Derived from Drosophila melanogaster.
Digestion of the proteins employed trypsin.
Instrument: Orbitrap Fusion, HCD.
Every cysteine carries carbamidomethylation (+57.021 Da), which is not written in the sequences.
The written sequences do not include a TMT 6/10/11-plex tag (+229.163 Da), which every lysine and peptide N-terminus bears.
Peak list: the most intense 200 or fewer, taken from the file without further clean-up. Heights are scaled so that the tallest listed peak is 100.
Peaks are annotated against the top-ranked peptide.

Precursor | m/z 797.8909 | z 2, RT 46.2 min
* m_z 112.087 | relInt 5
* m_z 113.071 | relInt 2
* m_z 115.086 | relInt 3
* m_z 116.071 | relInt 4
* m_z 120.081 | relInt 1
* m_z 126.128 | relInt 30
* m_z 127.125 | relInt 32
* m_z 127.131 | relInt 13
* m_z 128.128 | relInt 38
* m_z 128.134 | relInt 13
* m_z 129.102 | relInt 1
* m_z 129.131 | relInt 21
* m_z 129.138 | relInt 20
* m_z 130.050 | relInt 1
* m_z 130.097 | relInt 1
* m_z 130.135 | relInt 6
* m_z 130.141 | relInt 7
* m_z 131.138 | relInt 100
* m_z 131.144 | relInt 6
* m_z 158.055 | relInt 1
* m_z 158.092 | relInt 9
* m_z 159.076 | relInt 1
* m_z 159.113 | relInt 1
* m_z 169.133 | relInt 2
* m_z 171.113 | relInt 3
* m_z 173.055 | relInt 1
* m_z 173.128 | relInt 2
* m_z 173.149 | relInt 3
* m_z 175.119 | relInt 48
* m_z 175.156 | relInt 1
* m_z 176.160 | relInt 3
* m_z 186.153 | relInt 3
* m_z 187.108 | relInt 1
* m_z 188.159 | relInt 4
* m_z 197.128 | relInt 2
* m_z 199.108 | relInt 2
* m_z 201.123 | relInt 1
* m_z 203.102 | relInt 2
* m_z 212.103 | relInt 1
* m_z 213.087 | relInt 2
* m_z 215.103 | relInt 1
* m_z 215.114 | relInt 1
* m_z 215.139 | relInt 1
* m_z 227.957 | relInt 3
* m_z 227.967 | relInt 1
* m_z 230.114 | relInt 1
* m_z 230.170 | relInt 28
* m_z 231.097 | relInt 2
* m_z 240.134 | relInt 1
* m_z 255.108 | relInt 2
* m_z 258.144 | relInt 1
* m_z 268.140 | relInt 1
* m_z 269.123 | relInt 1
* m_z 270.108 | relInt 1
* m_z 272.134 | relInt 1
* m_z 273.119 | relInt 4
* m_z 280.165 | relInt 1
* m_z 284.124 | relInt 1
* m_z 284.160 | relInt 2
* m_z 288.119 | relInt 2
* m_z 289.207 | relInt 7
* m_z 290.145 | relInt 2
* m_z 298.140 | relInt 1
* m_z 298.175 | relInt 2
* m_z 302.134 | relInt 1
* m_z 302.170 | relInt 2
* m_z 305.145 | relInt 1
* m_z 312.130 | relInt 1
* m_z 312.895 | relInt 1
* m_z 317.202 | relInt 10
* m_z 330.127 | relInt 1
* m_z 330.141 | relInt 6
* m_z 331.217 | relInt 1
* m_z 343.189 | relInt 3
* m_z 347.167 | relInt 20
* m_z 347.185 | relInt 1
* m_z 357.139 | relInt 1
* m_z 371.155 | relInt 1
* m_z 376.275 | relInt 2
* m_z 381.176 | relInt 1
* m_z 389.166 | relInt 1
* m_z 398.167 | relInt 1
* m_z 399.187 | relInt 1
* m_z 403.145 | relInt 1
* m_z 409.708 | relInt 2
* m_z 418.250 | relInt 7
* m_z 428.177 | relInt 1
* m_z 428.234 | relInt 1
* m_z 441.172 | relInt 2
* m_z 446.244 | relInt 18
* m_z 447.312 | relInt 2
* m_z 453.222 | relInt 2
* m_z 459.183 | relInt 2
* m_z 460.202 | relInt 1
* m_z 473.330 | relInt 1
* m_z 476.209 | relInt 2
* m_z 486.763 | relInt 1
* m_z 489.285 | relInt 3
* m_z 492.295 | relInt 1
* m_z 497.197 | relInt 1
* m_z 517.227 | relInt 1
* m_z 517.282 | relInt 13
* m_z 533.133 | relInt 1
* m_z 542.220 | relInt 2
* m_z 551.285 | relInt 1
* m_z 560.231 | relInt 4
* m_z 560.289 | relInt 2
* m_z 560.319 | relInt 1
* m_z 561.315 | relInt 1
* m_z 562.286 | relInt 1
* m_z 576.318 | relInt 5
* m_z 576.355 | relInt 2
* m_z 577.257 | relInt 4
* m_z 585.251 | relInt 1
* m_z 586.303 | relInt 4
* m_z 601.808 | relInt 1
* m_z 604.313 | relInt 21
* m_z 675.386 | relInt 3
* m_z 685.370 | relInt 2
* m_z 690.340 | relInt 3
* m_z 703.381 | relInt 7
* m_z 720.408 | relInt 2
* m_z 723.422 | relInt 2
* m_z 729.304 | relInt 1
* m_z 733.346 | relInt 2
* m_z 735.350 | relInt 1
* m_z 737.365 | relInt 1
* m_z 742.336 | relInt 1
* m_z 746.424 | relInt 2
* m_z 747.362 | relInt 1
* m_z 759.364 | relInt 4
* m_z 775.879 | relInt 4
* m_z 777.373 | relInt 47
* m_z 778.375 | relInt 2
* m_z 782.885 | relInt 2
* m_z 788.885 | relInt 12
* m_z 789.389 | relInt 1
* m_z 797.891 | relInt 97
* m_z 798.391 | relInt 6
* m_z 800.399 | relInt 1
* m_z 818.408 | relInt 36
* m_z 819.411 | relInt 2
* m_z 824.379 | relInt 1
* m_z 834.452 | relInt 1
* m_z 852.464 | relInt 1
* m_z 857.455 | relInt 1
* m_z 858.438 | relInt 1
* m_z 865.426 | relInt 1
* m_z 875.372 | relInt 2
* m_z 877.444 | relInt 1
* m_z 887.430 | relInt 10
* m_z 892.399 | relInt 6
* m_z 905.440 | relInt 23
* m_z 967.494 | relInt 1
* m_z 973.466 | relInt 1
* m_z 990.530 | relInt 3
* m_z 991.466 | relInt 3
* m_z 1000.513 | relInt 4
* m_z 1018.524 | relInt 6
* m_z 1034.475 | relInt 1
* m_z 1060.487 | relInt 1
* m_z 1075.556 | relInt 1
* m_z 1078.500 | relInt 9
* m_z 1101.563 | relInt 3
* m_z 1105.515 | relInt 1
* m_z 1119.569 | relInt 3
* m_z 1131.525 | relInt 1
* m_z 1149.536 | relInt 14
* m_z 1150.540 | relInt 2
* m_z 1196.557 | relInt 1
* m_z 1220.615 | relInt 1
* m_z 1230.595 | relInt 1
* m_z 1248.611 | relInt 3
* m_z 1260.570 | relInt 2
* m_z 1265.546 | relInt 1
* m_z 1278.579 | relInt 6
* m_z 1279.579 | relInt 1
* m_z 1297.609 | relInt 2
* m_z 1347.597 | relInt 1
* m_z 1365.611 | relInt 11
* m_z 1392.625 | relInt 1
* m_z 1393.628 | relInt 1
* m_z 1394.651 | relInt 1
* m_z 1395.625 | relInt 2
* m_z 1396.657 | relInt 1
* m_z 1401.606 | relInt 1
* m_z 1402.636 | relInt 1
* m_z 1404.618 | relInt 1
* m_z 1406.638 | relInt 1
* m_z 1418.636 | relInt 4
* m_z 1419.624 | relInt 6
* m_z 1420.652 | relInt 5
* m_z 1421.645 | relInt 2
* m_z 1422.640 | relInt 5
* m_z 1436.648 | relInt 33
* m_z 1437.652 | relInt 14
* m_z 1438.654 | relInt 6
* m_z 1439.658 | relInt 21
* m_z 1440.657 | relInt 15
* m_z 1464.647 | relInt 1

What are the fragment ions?
y1 175.119, y2 290.145, y3 347.167, y4 476.209, y5 577.257, y6 690.340, y7 777.373, y8 892.399, y9 991.466, y10 1078.500, y11 1149.536, y12 1278.579, b1 317.202, b2 446.244, b3 517.282, b4 604.313, b5 703.381, b6 818.408, b7 905.440, b8 1018.524, b9 1119.569, b10 1248.611, b12 1420.652, y1-NH3 158.092, y2-H2O 272.134, y2-NH3 273.119, y3-NH3 330.141, y4-NH3 459.183, y5-NH3 560.231, y7-H2O 759.364, y8-NH3 875.372, y9-H2O 973.466, y10-H2O 1060.487, y11-H2O 1131.525, y12-H2O 1260.570, b2-H2O 428.234, b4-H2O 586.303, b5-H2O 685.370, b6-H2O 800.399, b7-H2O 887.430, b8-H2O 1000.513, b9-H2O 1101.563, b10-H2O 1230.595, a1 289.207, a2 418.250, a3 489.285, a4 576.318, a5 675.386, a7 877.444, a8 990.530, a10 1220.615, prec-H2O++ 788.885, prec++ 797.891, int(AS) 159.076, int(SV-CO) 159.113, int(GD) 173.055, int(SI-CO) 173.128, int(SV) 187.108, int(IT-H2O) 197.128, int(SI) 201.123, int(TE-CO) 203.102, int(TE-H2O) 213.087, int(VD) 215.103, int(IT) 215.139, int(TE) 231.097, int(ASV-H2O) 240.134, int(ASV) 258.144, int(EAS-H2O) 270.108, int(SVD-H2O) 284.124, int(SIT-H2O) 284.160, int(EAS) 288.119, int(SVD) 302.134, int(SIT) 302.170, int(SVDS) 389.166, int(TEGD) 403.145, imm R-NH3 112.087, intact tag 230.170, reporter 126.128, reporter 127.125, reporter 127.131, reporter 128.128, reporter 128.134, reporter 129.131, reporter 129.138, reporter 130.135, reporter 130.141, reporter 131.138, reporter 131.144, y7 13C 778.375, prec-H2O++ 13C 789.389, prec++ 13C 798.391, b6 13C 819.411, y11 13C 1150.540, y12 13C 1279.579, b12 13C 1421.645

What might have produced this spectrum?
SEASVDSITEGDR [99%]